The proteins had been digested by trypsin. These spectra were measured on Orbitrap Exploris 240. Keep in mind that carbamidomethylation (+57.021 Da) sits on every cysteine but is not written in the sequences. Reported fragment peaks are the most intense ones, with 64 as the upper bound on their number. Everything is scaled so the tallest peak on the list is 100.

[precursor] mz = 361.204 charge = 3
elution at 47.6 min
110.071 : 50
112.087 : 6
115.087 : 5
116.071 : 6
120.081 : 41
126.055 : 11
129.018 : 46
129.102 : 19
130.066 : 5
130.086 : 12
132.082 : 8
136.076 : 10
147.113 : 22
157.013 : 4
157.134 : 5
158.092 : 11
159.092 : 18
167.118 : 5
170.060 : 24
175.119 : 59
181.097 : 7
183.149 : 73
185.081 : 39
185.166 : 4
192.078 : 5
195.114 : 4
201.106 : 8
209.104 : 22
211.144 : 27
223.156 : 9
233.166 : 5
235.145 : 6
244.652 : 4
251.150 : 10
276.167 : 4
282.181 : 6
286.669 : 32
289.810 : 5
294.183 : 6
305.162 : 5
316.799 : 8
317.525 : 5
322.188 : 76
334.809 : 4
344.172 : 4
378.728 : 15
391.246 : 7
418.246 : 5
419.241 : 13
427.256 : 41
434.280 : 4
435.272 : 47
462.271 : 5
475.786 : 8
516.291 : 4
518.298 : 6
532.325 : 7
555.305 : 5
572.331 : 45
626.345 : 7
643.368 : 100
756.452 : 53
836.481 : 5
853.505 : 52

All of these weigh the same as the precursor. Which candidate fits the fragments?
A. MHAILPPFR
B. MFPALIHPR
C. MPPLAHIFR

The peptide is MPPLAHIFR (C).

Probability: 0.99
Ions assigned:
110.071	Imm-H
112.087	Imm-R-NH3
120.081	Imm-F
158.092	y1-NH3
167.118	internal PP-CO
175.119	y1
183.149	internal PL-CO
195.114	internal PP
201.106	a2
209.104	internal AH
211.144	internal PL
223.156	internal HI-CO
251.150	internal HI
282.181	internal PLA
286.669	y4^2+
305.162	y2-NH3
317.525	y8^3+
322.188	y2
378.728	y6^2+
418.246	y3-NH3
419.241	internal PLAH
427.256	y7^2+
435.272	y3
475.786	y8^2+
516.291	internal PPLAH
532.325	internal PLAHI
555.305	y4-NH3
572.331	y4
626.345	y5-NH3
643.368	y5
756.452	y6
836.481	y7-NH3
853.505	y7